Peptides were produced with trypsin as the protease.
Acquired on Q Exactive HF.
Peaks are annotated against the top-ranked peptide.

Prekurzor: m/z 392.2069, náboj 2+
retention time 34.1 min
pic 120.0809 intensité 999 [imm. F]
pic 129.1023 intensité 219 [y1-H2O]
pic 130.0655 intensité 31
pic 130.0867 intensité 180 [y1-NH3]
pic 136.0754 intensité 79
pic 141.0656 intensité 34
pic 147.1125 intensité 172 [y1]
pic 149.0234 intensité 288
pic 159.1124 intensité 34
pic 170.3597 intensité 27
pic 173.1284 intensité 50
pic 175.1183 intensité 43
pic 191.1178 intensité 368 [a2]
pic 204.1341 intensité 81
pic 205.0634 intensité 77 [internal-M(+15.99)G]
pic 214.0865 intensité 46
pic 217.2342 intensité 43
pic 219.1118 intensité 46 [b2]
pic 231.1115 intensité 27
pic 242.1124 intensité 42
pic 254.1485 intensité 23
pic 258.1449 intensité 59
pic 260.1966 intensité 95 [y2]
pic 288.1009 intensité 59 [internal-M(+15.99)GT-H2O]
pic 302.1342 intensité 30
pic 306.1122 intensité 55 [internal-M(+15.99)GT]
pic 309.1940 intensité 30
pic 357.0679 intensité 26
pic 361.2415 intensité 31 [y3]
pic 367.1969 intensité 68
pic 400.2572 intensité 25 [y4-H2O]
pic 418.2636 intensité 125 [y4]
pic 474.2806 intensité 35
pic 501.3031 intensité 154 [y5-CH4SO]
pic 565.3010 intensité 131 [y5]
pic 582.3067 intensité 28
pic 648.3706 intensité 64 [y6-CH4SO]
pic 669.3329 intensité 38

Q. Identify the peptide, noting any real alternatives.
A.
1) AFM(+15.99)GTLK: almost certain